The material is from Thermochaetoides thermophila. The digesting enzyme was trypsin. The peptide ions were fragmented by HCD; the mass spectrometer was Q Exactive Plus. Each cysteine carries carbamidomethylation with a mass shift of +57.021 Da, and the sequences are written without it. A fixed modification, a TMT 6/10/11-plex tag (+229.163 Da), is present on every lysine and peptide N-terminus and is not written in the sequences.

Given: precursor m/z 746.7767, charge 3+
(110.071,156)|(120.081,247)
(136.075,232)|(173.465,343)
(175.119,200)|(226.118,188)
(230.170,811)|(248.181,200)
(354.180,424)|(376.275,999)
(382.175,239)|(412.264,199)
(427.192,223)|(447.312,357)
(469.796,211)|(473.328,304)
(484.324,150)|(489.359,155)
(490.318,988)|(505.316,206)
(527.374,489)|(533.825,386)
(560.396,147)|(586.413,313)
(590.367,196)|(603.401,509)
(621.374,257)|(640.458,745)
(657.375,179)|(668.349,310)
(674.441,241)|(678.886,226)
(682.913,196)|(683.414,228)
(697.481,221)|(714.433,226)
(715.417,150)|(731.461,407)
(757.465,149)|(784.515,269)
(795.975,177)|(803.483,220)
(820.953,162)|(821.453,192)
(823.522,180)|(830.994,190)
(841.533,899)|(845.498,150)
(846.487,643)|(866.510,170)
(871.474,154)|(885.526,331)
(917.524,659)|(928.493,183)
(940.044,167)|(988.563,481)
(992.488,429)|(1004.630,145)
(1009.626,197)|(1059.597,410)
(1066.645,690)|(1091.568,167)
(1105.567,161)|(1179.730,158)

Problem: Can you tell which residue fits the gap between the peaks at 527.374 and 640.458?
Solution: Between the peaks lies a gap of 113.084, matching leucine or isoleucine (L/I), for which the residue mass is 113.084.

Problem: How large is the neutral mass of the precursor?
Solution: 2237.308 Da, i.e. (m/z − 1.00728) × 3.

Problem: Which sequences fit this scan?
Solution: IAIIGSGPAGLAAADQLNK (very strong, 99%)

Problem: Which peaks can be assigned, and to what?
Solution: 226.118 (internal-GPA); 230.170 (tag ion); 376.275 (y(1)); 490.318 (y(2)); 527.374 (b(3)); 603.401 (y(3)); 640.458 (b(4)); 697.481 (b(5)); 714.433 (y(4)-17); 731.461 (y(4)); 784.515 (b(6)); 823.522 (b(7)-18); 841.533 (b(7)); 846.487 (y(5)); 917.524 (y(6)); 988.563 (y(7)); 1009.626 (b(9)); 1059.597 (y(8)); 1066.645 (b(10)); 1179.730 (b(11))

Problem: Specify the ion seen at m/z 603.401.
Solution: Assignment for m/z 603.401: y(3), i.e. the last 3 residues (LNK), charge 1+.

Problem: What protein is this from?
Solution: Glutamate synthase [NADH] (CTHT_0008270, G0S005, Chaetomium thermophilum), residues 1756 to 1774.

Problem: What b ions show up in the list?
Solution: b3, b4, b5, b6, b7, b9, b10 and b11.

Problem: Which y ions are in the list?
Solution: y1, y2, y3, y4, y5, y6, y7 and y8.